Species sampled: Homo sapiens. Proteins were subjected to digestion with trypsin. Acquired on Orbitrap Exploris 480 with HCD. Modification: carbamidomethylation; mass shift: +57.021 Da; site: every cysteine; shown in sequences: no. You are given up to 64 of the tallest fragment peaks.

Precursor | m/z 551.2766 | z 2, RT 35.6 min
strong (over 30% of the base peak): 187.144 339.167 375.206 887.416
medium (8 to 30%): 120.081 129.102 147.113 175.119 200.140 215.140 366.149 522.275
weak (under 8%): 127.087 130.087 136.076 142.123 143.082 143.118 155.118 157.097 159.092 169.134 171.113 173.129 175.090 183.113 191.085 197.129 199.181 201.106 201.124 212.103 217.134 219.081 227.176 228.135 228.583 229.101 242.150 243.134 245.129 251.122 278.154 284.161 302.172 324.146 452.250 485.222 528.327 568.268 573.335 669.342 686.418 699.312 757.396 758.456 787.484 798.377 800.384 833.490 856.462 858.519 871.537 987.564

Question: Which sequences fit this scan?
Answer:
1. TLSMFFPMK, probability 99%

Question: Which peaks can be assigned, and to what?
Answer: [(187.144, "a2"), (375.206, "y3"), (887.416, "y7"), (120.081, "F immonium"), (129.102, "y1-H2O"), (215.140, "b2"), (147.113, "y1"), (522.275, "y4"), (366.149, "int SMF"), (669.342, "y5"), (219.081, "int SM"), (130.087, "y1-NH3"), (800.384, "y6"), (201.124, "int LS"), (278.154, "y2"), (217.134, "int FP-CO"), (229.101, "int PM"), (183.113, "int LS-H2O"), (201.106, "int PM-CO"), (191.085, "int SM-CO"), (245.129, "int FP"), (302.172, "b3"), (197.129, "b2-H2O"), (284.161, "b3-H2O"), (173.129, "int LS-CO")]

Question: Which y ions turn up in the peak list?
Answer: y1, y2, y3, y4, y5, y6 and y7.

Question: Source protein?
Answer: Arf-GAP with Rho-GAP domain, ANK repeat and PH domain-containing protein 3 (ARAP3, Q8WWN8), residues 1378 to 1386.